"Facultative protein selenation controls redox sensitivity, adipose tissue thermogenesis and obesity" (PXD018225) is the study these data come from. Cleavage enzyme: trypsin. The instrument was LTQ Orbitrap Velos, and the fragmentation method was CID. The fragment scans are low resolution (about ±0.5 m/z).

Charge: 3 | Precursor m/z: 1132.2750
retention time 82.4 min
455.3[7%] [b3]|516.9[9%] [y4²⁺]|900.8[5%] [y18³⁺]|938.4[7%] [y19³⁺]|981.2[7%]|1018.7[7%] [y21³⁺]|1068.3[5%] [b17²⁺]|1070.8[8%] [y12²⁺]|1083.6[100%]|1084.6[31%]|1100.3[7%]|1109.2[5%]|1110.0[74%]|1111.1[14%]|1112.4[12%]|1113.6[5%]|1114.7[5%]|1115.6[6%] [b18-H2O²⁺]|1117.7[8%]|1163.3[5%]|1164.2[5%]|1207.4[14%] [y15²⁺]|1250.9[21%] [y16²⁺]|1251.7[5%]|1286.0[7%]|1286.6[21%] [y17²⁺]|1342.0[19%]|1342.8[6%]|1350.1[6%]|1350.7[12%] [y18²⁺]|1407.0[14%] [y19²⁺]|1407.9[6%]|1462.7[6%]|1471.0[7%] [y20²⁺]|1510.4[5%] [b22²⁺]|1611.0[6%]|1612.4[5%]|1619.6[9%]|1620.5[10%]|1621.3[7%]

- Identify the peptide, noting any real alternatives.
  C[Nethylmaleimide]LLQIQASSGENK[TMT6plex]YSGTLDC[Nethylmaleimide]AK[TMT6plex]K[TMT6plex]
Confidence in the match: very strong